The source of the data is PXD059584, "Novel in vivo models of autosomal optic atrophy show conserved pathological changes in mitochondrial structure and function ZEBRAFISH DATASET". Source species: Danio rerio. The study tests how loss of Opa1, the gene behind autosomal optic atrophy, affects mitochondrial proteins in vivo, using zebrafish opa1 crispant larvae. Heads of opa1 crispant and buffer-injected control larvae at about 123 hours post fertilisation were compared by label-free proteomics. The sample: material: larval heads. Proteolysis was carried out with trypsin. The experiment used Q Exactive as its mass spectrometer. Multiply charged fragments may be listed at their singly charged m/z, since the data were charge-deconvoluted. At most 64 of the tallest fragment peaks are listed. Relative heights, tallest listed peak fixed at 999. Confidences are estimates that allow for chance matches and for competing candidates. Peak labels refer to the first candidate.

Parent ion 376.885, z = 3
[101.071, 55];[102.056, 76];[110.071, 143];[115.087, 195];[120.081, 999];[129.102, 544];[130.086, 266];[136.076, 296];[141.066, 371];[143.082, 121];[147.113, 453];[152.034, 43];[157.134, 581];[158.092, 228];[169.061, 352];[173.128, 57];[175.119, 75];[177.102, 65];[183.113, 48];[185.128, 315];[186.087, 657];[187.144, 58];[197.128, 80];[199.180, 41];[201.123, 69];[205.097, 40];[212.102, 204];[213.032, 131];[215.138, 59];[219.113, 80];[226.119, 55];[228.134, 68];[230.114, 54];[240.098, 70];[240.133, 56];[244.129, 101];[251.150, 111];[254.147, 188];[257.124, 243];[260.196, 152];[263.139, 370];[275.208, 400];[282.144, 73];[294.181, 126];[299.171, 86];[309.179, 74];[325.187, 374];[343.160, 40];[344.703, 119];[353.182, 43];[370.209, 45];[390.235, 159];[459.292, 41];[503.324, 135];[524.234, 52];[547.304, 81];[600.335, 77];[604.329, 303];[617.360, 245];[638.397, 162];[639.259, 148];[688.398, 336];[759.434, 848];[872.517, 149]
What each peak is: [(147.113, "y1"), (275.208, "y2"), (390.235, "y3"), (503.324, "y4"), (617.360, "y5"), (688.398, "y6"), (344.703, "y6++"), (759.434, "y7"), (872.517, "y8"), (186.087, "b2"), (257.124, "b3"), (370.209, "b4"), (129.102, "y1-H2O"), (130.086, "y1-NH3"), (600.335, "y5-NH3"), (169.061, "b2-NH3"), (240.098, "b3-NH3"), (353.182, "b4-NH3"), (158.092, "a2"), (299.171, "int. NAL"), (343.160, "int. NLD")]
Putative IDs:
  ANALAANLDKK	99%
Molecular formula: C48H85N15O16
Calculated mass: 1127.6299 Da
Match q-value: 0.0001
Observed mass: 1127.633 Da